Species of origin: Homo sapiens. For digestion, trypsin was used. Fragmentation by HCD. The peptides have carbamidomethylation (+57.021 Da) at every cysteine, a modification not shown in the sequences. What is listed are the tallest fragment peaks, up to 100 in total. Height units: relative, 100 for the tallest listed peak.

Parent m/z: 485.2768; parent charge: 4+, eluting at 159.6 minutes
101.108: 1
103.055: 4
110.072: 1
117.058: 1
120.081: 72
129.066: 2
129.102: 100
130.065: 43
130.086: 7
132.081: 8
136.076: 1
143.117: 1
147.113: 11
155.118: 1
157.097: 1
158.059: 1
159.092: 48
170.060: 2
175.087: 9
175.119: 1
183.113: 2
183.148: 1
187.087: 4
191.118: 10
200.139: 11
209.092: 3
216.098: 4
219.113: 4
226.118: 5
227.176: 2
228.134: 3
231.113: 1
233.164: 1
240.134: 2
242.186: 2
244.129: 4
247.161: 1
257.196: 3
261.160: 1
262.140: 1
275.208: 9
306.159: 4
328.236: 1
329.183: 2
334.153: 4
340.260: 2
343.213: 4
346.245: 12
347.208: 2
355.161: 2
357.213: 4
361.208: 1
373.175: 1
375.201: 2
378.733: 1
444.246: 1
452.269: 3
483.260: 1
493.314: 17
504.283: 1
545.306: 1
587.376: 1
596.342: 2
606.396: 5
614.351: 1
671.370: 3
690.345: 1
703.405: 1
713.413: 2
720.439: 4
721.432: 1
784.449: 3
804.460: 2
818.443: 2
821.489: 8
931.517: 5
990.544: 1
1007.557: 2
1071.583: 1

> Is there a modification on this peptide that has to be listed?
No.

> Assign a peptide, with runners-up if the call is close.
LKDKEVAFWTNLFAKK
Estimated probability: 99%

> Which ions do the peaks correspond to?
Imm-K (101.108), Imm-F (120.081), y1-H2O (129.102), y1-NH3 (130.086), y1 (147.113), Imm-W (159.092), int AF-CO (191.118), int AK (200.139), int TN (216.098), int AF (219.113), int NL (228.134), int LF-CO (233.164), b2 (242.186), int KD (244.129), y4++ (247.161), y2-H2O (257.196), int LF (261.160), y2 (275.208), int FW-CO (306.159), y3-H2O (328.236), int TNL (329.183), int FW (334.153), y3 (346.245), int FAK (347.208), b3 (357.213), int NLF (375.201), y4 (493.314), y8++ (504.283), b5-H2O (596.342), y5 (606.396), b5 (614.351), y6-NH3 (703.405), b6 (713.413), y6 (720.439), b7 (784.449), y7-NH3 (804.460), y7 (821.489), b8 (931.517), y8-NH3 (990.544), y8 (1007.557)

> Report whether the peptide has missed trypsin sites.
The number of missed sites is 3: after K2, K4 and K15.

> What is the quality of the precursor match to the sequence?
Calculated m/z: 485.2766; error: +0.3 ppm.

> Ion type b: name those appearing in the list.
b2, b3, b5, b6, b7 and b8.